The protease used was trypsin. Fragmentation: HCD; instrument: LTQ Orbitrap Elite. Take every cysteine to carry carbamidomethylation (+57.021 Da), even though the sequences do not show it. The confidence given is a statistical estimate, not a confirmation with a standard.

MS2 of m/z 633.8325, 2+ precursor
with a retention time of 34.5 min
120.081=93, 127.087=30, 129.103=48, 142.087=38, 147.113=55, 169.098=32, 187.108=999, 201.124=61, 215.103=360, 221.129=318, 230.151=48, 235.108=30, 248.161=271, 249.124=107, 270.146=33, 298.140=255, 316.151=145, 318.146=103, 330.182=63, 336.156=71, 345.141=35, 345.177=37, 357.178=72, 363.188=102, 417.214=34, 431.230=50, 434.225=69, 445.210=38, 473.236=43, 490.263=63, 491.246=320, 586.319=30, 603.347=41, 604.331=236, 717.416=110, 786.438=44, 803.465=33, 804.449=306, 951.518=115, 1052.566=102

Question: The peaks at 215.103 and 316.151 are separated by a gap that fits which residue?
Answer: The gap amounts to 101.048; the matching residue is threonine (T) at residue mass 101.048.

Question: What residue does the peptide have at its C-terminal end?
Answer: Lysine (K).

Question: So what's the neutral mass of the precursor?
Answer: 1265.650 Da, which is the difference m/z − 1.00728 multiplied by 2.

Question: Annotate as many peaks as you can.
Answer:
147.113 → y1 +K
248.161 → y2 +T
363.188 → y3 +N[Deamidated]
434.225 → y4 +A
491.246 → y5 +G
604.331 → y6 +L
717.416 → y7 +L
804.449 → y8 +S
951.518 → y9 +F
1052.566 → y10 +T
215.103 → b2 +DV
316.151 → b3 +T
129.103 → y1-H2O
230.151 → y2-H2O
345.177 → y3-H2O
473.236 → y5-H2O
586.319 → y6-H2O
786.438 → y8-H2O
298.140 → b3-H2O
445.210 → b4-H2O
187.108 → a2
201.124 → internal VT
221.129 → internal TF-CO
235.108 → internal FS
249.124 → internal TF
318.146 → internal TFS-H2O
336.156 → internal TFS
345.141 → internal GAN[Deamidated]T
357.178 → internal LGAN[Deamidated]
120.081 → imm. F

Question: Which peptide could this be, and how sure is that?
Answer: DVTFSLLGAN[Deamidated]TK (near certain)

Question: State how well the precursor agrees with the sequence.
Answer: Theory gives m/z 633.8324; the error is then +0.1 ppm.

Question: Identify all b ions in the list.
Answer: b2 and b3.

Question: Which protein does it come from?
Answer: Ribosome-inactivating protein momorcochin-S (P20655), residues 1 to 12.

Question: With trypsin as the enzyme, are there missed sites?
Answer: No missed sites.